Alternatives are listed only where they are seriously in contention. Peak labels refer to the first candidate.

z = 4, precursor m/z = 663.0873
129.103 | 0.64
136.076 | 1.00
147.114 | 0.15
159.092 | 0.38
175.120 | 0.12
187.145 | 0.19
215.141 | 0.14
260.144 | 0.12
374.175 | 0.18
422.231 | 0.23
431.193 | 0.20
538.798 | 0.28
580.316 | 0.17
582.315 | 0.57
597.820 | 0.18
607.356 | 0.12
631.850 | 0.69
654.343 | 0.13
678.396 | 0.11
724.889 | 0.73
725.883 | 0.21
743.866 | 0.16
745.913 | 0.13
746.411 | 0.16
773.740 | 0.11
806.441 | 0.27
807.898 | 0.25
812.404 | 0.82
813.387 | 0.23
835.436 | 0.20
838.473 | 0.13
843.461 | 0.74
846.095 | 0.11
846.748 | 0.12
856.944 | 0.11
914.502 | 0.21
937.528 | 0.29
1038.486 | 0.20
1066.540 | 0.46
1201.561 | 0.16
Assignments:
136.08,imm(Y)
159.09,imm(W)
175.12,y1
187.15,a2
215.14,b2
538.80,y9++
582.32,y10++
631.85,y11++
724.89,y12++
743.87,b13++
812.40,y21+++
846.10,y22+++
1038.49,b10
1201.56,b11
Peptide matches:
1. LTPRGPDDEGYWVSPHVAFGHRR [good]
PTMs: none
Chemical formula: C119H173N37O33
Calculated mass: 2648.2997 Da
Matched intensity: 49%
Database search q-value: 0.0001
Source protein: asparagine synthase (glutamine-hydrolyzing) (DEACI_2460, A0A8S0WZ31)
Position in protein: 28-50
Neutral mass: 2648.320 Da
Order taken from the database: P3-G10, P15-R22

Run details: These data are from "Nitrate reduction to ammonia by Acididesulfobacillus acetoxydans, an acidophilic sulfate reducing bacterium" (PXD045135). The sample was obtained from Acididesulfobacillus acetoxydans. The proteins were cleaved with trypsin. The peptide ions were fragmented by HCD; the mass spectrometer was Orbitrap Exploris 480.